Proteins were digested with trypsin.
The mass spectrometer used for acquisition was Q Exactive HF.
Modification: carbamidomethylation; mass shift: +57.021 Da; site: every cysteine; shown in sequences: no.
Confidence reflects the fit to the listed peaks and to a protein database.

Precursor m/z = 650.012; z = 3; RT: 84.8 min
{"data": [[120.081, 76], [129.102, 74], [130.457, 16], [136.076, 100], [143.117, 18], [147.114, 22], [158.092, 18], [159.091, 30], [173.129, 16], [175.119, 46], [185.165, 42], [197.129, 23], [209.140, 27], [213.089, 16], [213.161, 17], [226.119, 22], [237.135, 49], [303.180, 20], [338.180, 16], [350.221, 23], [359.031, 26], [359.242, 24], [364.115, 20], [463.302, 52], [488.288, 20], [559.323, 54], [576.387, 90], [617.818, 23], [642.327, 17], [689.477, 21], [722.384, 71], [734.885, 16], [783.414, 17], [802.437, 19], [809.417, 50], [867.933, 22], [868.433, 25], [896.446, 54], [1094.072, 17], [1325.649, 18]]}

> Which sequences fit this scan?
* HVLIILTDM[Oxidation]SSYAEALR (almost certain)

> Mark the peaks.
136.076,Imm-Y
158.092,y_1-17
175.119,y_1
185.165,int. VL-28
209.140,a_2
213.161,int. VL
237.135,b_2
350.221,b_3
359.242,y_3
364.115,int. TDM[Oxidation]
463.302,b_4
488.288,y_4
559.323,y_5
576.387,b_5
689.477,b_6
722.384,y_6
809.417,y_7
896.446,y_8